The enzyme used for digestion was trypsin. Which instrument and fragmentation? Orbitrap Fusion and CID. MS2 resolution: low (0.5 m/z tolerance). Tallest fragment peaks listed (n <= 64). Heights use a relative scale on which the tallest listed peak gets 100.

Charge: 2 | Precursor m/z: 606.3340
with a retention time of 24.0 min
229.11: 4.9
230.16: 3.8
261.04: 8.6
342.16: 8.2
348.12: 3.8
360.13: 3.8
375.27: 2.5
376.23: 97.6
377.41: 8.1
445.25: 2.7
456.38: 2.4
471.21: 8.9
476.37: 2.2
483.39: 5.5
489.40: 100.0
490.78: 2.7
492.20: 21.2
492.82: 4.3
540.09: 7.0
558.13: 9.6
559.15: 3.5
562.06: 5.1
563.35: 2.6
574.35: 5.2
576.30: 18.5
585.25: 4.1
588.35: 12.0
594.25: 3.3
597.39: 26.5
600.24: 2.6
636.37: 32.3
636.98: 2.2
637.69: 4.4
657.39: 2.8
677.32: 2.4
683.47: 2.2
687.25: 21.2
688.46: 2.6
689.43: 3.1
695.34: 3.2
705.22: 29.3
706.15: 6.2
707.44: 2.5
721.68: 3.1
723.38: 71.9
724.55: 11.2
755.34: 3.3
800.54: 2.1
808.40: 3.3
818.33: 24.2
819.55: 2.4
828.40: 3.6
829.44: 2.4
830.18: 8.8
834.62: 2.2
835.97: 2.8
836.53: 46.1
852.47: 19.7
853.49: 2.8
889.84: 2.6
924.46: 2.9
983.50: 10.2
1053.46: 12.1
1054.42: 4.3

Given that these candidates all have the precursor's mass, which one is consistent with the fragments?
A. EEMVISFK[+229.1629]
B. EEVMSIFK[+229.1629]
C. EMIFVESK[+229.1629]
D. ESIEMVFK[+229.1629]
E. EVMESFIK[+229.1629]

E, i.e. EVMESFIK[+229.1629].

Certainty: confident, 99%
Interpreted peaks: 229.11 = b2, 342.16 = b3-H2O, 360.13 = b3, 376.23 = y1, 377.41 = y1 isotope, 471.21 = b4-H2O or y2-H2O, 489.40 = y2, 492.20 = y6++, 558.13 = b5-H2O, 559.15 = b5-H2O isotope, 576.30 = b5, 597.39 = prec-H2O++, 636.37 = y3, 695.34 = a6, 705.22 = b6-H2O, 706.15 = b6-H2O isotope, 723.38 = y4, 724.55 = y4 isotope, 808.40 = a7, 818.33 = b7-H2O, 834.62 = y5-H2O, 836.53 = b7, 852.47 = y5, 853.49 = y5 isotope, 983.50 = y6